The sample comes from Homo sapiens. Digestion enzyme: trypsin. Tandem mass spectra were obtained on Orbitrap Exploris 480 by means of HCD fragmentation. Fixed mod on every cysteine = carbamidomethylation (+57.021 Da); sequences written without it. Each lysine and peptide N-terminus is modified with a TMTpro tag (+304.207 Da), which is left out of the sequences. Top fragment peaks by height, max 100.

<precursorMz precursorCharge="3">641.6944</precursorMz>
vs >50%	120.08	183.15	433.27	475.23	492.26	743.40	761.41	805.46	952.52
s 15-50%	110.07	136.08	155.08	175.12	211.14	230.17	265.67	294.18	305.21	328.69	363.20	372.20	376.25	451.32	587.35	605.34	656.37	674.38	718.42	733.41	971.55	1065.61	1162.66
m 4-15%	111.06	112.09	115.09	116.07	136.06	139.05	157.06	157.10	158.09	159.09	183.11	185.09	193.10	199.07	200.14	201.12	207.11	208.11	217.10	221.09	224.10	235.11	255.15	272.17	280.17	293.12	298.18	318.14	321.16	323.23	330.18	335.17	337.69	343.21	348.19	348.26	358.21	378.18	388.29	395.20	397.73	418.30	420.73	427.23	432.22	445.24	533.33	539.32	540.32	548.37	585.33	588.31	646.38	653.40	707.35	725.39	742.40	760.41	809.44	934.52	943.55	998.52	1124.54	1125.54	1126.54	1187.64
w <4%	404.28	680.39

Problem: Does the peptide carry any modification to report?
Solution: No, none to report.

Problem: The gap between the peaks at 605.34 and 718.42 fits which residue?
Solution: Difference 113.08, in line with leucine or isoleucine (L/I) (residue mass 113.08).

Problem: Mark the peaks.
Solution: 112.09 Imm-R-NH3, 120.08 Imm-F, 136.08 Imm-Y, 155.08 internal GP, 157.10 internal SP-CO, 158.09 y1-NH3, 175.12 y1, 183.11 internal SL-H2O, 183.15 internal PL-CO, 185.09 internal SP, 193.10 internal GY-CO, 201.12 internal SL, 207.11 internal FS-CO, 211.14 internal PL, 217.10 internal FS-H2O, 221.09 internal GY, 235.11 internal FS, 280.17 internal SPL-H2O, 298.18 internal SPL, 305.21 cleaved tag, 318.14 internal PGY, 321.16 y2-NH3, 330.18 internal LFS-H2O, 348.19 internal LFS, 348.26 a1, 358.21 internal PLF, 376.25 b1, 378.18 y3-NH3, 395.20 y3, 433.27 b2, 445.24 internal SPLF, 475.23 y4-NH3, 492.26 y4, 587.35 b4, 588.31 y5-NH3, 605.34 y5, 646.38 a5, 656.37 b5-H2O, 674.38 b5, 718.42 y6, 733.41 a6, 743.40 b6-H2O, 761.41 b6, 805.46 y7, 934.52 y8-H2O, 943.55 a8, 952.52 y8, 971.55 b8, 1065.61 y9, 1162.66 y10, 1187.64 b10-H2O

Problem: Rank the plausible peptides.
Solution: AGPGSSPLFSLLPGYR
Certainty: 0.99

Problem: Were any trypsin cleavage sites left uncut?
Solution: None present.